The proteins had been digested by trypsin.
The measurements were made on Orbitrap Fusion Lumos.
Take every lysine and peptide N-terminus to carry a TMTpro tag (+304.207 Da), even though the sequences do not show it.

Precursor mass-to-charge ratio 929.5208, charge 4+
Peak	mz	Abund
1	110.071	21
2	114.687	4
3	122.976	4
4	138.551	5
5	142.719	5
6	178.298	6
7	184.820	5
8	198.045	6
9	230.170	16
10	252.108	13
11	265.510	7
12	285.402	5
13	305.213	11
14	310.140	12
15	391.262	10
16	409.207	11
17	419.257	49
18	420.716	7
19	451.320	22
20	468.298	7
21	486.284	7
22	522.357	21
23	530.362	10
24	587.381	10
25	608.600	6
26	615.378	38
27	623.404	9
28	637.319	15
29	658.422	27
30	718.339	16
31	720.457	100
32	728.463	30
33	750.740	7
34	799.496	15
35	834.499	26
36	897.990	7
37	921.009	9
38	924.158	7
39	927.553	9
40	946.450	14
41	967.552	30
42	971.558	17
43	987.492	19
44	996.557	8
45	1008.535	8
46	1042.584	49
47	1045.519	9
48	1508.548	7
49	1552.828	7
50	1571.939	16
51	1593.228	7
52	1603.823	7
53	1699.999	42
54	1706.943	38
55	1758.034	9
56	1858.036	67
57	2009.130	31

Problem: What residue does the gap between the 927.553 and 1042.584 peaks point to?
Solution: They sit 115.031 apart, and that matches aspartate (D) (residue mass 115.027).

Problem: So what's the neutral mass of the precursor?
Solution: 3714.054 Da, where the mass equals 4 times (m/z − 1.00728).

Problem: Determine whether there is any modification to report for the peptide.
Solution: No.

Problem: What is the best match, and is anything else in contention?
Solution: NPVIAQDPKQPPDPPVDVEVHNPTAK
P(correct): 99%

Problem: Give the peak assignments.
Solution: 110.071: immonium H, 252.108: int HN, 305.213: tag ion, 310.140: int PPD, 391.262: a1, 409.207: int DPPV, 419.257: b1, 451.320: y1, 486.284: y6(2+), 522.357: y2, 530.362: int PK, 587.381: a3, 615.378: b3, 623.404: y3, 637.319: int PPVDVE, 658.422: int PKQ, 720.457: y4, 728.463: b4, 799.496: b5, 834.499: y5, 927.553: b6, 967.552: int PKQPPD, 971.558: y6, 1008.535: y16(2+), 1042.584: b7, 1571.939: b9, 1699.999: b10, 1706.943: y13, 1858.036: parent(2+), 2009.130: b13

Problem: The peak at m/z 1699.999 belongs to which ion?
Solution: Ion b10 is the peak at m/z 1699.999: the first 10 residues (NPVIAQDPKQ), charge 1+.

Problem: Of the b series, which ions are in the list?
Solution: b1, b3, b4, b5, b6, b7, b9, b10 and b13.